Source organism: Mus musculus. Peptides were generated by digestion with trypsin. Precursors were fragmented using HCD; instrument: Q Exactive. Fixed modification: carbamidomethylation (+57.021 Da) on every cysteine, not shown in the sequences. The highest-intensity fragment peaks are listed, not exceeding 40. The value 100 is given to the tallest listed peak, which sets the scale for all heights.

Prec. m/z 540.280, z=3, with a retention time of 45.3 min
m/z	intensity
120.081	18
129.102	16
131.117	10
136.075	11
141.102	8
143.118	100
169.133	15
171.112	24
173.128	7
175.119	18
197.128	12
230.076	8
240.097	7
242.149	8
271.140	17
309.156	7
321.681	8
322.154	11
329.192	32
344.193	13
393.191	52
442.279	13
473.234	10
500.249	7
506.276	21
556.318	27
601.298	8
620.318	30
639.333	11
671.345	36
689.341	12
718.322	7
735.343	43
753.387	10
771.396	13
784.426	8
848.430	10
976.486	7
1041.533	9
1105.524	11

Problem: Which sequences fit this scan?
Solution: {"GLTK(gg)EQIDNLAM(ox)R": 0.99}

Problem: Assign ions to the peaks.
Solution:
143.118 a_2
393.191 y_3
735.343 y_6
671.345 y_6-64
329.192 y_3-64
620.318 y_5
556.318 y_5-64
171.112 b_2
506.276 y_4
175.119 y_1
344.193 int TK(gg)
442.279 y_4-64
771.396 b_6
322.154 y_2
1105.524 y_9
848.430 y_7
753.387 b_6-18
473.234 int TK(gg)E
1041.533 y_9-64
242.149 int QI
230.076 int DN
784.426 y_7-64
500.249 int K(gg)EQ
976.486 y_8
718.322 y_6-17